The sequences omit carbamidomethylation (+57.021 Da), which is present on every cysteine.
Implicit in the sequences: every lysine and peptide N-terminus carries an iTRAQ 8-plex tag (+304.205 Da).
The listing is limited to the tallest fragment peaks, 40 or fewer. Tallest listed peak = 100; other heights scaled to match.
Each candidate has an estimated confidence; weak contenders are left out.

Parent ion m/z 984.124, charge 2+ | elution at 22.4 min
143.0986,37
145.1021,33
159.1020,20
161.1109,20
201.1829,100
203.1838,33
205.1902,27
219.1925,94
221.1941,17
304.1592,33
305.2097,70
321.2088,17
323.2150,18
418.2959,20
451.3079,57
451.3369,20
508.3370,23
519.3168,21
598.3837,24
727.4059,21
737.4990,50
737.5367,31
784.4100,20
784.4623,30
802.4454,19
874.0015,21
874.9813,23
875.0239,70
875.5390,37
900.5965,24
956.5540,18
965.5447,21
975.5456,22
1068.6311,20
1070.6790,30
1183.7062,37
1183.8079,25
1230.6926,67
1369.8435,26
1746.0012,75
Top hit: KYGLIGEFK
Probability correct: 95%
Lower-ranked matches: none found
PTMs: only the fixed ones
Intensity explained: 22%
Backbone bonds with an ion: 4 of 8
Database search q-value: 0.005
Precursor neutral mass: 1966.233 Da
Order not shown by the fragments: Y2-L4, G6-E7, F8-K9
Labelled peaks:
ion	m/z
y2 +FK	598.3837
y4 +GE	784.4623
y8	1230.6926
b1 +K	737.4990
b4 +YGL	1070.6790
b7 +IGE	1369.8435
whole tag	305.2097

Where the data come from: Species of origin: Arachis hypogaea. Conditions of this sample: run type: fraction series; material: shell; extract: high-pH reversed-phase peptide fraction; itraq channels: mixed treatment conditions. The digest was prepared with trypsin. Data were collected on TripleTOF 5600.